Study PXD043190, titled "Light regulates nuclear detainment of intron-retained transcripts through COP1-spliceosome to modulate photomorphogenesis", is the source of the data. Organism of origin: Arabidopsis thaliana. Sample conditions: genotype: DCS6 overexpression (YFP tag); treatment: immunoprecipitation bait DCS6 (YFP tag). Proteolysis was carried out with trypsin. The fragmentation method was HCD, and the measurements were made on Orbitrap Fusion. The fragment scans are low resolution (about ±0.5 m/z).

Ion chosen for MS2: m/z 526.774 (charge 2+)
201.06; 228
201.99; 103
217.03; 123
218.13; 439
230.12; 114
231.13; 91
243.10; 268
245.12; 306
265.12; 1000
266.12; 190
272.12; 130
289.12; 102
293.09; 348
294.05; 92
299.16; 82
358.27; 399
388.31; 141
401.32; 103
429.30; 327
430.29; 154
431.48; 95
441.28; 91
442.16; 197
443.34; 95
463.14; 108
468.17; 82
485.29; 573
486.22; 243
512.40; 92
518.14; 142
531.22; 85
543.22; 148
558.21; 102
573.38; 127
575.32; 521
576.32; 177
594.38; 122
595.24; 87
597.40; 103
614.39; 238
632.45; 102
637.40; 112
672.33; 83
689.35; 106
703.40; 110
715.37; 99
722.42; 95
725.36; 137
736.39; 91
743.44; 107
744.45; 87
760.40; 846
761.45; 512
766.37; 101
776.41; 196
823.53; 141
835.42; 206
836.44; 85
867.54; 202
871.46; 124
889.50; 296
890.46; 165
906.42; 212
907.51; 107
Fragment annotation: 218.13 y2 +AQ, 575.32 y5 +PFL, 703.40 y6 +K, 760.40 y7 +G, 889.50 y8 +E, 293.09 b2 +YE, 722.42 b6, 835.42 b7 +L, 906.42 b8 +A, 201.06 y2-NH3, 743.44 y7-NH3, 871.46 y8-H2O, 265.12 a2, 576.32 y5 isotope, 761.45 y7 isotope, 836.44 b7 isotope, 890.46 y8 isotope, 907.51 b8 isotope
Interpretation: YEGKPFLAQ
Posterior probability: 99%
Modifications: none
Explained intensity: 45%
Cleavages seen: 7 of 8
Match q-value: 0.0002
Observed mass: 1051.533 Da